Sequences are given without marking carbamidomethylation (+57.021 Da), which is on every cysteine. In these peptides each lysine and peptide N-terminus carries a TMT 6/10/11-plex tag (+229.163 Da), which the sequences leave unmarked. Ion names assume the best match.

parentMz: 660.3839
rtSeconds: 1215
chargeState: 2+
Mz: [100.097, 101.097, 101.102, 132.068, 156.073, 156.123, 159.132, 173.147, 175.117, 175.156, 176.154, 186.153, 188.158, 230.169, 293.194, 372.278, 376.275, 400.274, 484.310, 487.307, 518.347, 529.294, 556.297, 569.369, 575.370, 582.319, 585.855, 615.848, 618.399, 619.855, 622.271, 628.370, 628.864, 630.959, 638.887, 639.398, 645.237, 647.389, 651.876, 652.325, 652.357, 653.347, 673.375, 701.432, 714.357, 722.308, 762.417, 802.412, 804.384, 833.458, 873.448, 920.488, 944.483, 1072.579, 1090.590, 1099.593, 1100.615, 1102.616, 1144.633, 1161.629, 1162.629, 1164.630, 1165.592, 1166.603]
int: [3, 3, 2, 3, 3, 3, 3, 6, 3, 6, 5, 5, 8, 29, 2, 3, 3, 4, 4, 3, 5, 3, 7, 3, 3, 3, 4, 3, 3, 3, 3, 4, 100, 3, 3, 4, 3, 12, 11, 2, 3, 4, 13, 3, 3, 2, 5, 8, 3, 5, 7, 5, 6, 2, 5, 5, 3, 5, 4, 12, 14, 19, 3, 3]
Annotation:
* 230.169 = cleaved tag
* 372.278 = a2
* 376.275 = y1
* 400.274 = b2
* 487.307 = b3
* 518.347 = y3
* 647.389 = y4
* 651.876 = prec-NH3++
* 673.375 = b5
* 762.417 = y5
* 802.412 = b6
* 833.458 = y6
* 873.448 = b7
* 920.488 = y7
* 944.483 = b8
Sequence: GLSADEAAK - almost certain, 99%
Modified residues: only the fixed ones | Monoisotopic mass: 1318.7498 Da | Precursor mass error: +2.6 ppm | Intensity explained: 28% | Bonds covered: 7 of 8 | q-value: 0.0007

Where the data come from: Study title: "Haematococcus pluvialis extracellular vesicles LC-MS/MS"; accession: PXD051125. EVs isolated from culture medium; proteins extracted with an exosome protein kit, reduced with DTT, alkylated with iodoacetamide, trypsin digested, C18 desalted, TMT labelled, HPLC fractionated, LC-MS/MS, MaxQuant. Experimental condition: organism: Haematococcus pluvialis; material: extracellular vesicles from culture medium; treatment: high light (350 µmol/m2/s) and sodium acetate (45 mM) stress; extract: exosome protein extraction kit, tryptic peptides; method: TMT labelling, HPLC fractionation, LC-MS/MS. For digestion, trypsin was used.